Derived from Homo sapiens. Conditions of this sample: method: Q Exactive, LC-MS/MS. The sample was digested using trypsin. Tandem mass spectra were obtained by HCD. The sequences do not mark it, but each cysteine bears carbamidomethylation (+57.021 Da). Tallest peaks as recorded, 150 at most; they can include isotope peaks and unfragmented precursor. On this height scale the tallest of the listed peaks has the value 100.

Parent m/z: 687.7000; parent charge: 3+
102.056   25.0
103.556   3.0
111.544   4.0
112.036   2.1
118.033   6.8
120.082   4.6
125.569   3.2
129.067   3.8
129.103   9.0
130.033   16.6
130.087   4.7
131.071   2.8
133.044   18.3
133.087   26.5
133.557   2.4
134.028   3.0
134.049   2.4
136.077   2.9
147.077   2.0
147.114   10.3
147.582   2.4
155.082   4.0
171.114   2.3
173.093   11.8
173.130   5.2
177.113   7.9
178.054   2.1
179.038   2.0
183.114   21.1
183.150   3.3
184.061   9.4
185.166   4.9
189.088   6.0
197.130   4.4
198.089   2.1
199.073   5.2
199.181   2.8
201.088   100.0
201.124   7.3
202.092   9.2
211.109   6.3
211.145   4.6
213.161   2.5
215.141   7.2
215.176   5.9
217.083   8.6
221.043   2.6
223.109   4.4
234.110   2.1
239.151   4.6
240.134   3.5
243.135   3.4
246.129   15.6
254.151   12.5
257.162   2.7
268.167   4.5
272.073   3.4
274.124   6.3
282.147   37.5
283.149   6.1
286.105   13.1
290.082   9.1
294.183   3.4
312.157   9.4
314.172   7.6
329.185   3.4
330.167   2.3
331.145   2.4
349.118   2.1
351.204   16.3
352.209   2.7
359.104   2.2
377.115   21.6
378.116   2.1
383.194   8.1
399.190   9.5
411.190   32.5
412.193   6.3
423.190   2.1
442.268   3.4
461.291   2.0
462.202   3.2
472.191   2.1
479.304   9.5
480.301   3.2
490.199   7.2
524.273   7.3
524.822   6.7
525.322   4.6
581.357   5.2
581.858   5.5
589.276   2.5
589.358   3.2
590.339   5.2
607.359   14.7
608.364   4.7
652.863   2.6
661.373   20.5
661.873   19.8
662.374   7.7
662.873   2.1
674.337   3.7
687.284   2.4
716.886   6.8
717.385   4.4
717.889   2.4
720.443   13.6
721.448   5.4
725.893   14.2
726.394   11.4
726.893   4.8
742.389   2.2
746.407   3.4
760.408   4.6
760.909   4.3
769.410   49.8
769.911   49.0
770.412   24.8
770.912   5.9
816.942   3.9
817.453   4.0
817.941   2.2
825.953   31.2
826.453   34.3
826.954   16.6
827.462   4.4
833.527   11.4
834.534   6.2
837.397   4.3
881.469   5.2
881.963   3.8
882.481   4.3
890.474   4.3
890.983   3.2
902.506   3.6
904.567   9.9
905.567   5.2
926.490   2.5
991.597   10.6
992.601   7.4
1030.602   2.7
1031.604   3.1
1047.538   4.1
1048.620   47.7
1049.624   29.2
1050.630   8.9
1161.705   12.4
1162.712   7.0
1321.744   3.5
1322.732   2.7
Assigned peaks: 147.114 is y1 | 294.183 is y2 | 351.204 is y3 | 479.304 is y4 | 607.359 is y5 | 720.443 is y6 | 833.527 is y7 | 904.567 is y8 | 991.597 is y9 | 1048.620 is y10 | 1161.705 is y11 | 581.357 is y11++ | 1321.744 is y12 | 661.373 is y12++ | 725.893 is y13++ | 769.410 is y14++ | 825.953 is y15++ | 890.474 is y16++ | 211.109 is b2 | 282.147 is b3 | 411.190 is b4 | 524.273 is b5 | 129.103 is y1-H2O | 130.087 is y1-NH3 | 461.291 is y4-H2O | 590.339 is y5-NH3 | 1030.602 is y10-H2O | 652.863 is y12-NH3++ | 716.886 is y13-H2O++ | 760.408 is y14-H2O++ | 816.942 is y15-H2O++ | 881.469 is y16-H2O++ | 183.114 is a2 | 254.151 is a3 | 383.194 is a4 | 171.114 is VA internal | 173.093 is AE-CO internal | 173.130 is LS-CO internal | 189.088 is SE-CO internal | 199.073 is SE-H2O internal | 201.088 is AE internal | 201.124 is LS internal | 215.141 is EL-CO internal | 217.083 is SE internal | 243.135 is EL internal | 246.129 is CI-CO internal | 257.162 is QK internal | 272.073 is EC-H2O internal | 274.124 is CI internal | 290.082 is EC internal | 312.157 is ELS-H2O internal | 314.172 is AEL internal | 329.185 is IGSA internal | 330.167 is ELS internal | 331.145 is CIG internal | 359.104 is SEC-H2O internal | 377.115 is SEC internal | 490.199 is LSEC internal | 102.056 is imm(E) | 120.082 is imm(F) | 133.044 is imm(C(cam)) | 202.092 is AE internal iso1 | 283.149 is b3 iso1 | 352.209 is y3 iso1 | 378.116 is SEC internal iso1 | 412.193 is b4 iso1 | 581.858 is y11++ iso1 | 608.364 is y5 iso1 | 661.873 is y12++ iso1 | 662.374 is y12++ iso2 | 662.873 is y12++ iso3 | 717.385 is y13-H2O++ iso1 | 717.889 is y13-H2O++ iso2 | 721.448 is y6 iso1 | 726.394 is y13++ iso1 | 726.893 is y13++ iso2 | 760.909 is y14-H2O++ iso1 | 769.911 is y14++ iso1 | 770.412 is y14++ iso2 | 770.912 is y14++ iso3 | 826.453 is y15++ iso1 | 826.954 is y15++ iso2 | 827.462 is y15++ iso3 | 834.534 is y7 iso1 | 881.963 is y16-H2O++ iso1 | 890.983 is y16++ iso1 | 905.567 is y8 iso1 | 992.601 is y9 iso1 | 1031.604 is y10-H2O iso1 | 1049.624 is y10 iso1 | 1050.630 is y10 iso2 | 1162.712 is y11 iso1
Proposed peptide: (pyro)-QVAELSECIGSALIQKGFK
Match confidence: confident
Lower-ranked matches: -
Modifications: cyclisation to pyroglutamate on the N-terminus
Formula: C91H149N23O29S
Monoisotopic mass: 2060.0612 Da
Intensity explained: 81%
Cleavages seen: 17 of 18
Organism: Homo sapiens
Precursor neutral mass: 2060.078 Da